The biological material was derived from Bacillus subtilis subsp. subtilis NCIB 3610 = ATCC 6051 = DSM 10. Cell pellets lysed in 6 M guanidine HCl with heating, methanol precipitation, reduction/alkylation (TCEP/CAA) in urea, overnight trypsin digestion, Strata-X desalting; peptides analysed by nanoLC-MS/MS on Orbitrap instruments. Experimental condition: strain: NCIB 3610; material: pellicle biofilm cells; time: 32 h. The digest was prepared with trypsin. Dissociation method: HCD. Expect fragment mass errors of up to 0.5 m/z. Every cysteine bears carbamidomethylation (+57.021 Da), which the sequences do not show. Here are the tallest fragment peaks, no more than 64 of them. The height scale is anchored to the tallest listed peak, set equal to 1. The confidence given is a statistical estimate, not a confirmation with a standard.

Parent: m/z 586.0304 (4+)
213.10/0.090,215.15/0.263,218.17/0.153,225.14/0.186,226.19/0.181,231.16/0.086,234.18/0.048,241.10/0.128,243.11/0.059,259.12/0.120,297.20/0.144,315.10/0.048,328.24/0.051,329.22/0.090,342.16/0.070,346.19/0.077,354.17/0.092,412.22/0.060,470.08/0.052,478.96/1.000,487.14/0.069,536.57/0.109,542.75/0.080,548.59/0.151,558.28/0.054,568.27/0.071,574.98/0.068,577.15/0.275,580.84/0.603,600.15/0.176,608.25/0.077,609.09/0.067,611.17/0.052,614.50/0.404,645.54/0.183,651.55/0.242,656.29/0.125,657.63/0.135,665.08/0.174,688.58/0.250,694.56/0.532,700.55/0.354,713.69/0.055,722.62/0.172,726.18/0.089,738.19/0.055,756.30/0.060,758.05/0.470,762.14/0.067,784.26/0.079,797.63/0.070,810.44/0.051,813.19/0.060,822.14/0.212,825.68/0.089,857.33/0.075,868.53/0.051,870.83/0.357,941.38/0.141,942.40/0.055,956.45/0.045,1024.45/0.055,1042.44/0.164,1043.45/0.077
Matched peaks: a2 = 215.15, y2 = 218.17, b2-H2O = 225.14, b2 = 243.11, y3-H2O = 328.24, y3-NH3 = 329.22, y3 = 346.19, b3-H2O = 354.17, y7++ = 478.96, y8++ = 536.57, y13+++ = 548.59, y14+++ = 580.84, y15+++ = 614.50, y16+++ = 657.63, y10++ = 665.08, y17+++ = 700.55, y11++ = 722.62, y12++ = 758.05, b7-NH3 = 810.44, y13++ = 822.14, y14++ = 870.83, y7 = 956.45
Best match: ELEETPKADQEDYRQYQAK (confidence 99%)
Mods: none | Error: +2.4 ppm | Explained intensity: 53% | Source protein: Small ribosomal subunit protein bS1 homolog (ypfD, P38494) | Taxon: Bacillus subtilis | Precursor neutral mass: 2340.092 Da